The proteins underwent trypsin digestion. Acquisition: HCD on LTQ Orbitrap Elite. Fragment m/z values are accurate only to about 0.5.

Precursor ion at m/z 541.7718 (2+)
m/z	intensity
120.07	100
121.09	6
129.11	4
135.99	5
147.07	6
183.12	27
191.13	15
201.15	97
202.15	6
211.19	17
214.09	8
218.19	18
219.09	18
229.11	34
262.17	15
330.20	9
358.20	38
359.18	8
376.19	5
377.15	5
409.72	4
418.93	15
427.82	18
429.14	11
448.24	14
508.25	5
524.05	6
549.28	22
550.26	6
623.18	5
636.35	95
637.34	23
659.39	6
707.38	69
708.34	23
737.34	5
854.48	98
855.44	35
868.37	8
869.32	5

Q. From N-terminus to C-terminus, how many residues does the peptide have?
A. Length: 10 residues.

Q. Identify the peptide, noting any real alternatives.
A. EVFASTTEAK
Confidence in the match: confident, 99%
Other contenders: none close

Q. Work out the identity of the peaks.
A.
147.07  y1
218.19  y2
448.24  y4
549.28  y5
636.35  y6
707.38  y7
854.48  y8
427.82  y8 2+
229.11  b2
376.19  b3
129.11  y1-H2O
330.20  y3-NH3
418.93  y8-H2O 2+
211.19  b2-H2O
358.20  b3-H2O
429.14  b4-H2O
201.15  a2
120.07  immonium F
550.26  y5 13C
637.34  y6 13C
708.34  y7 13C
855.44  y8 13C

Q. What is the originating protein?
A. UvrABC system protein A (uvrA, B8I431, Ruminiclostridium cellulolyticum), residues 713 to 722.

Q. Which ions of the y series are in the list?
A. y1, y2, y4, y5, y6, y7 and y8.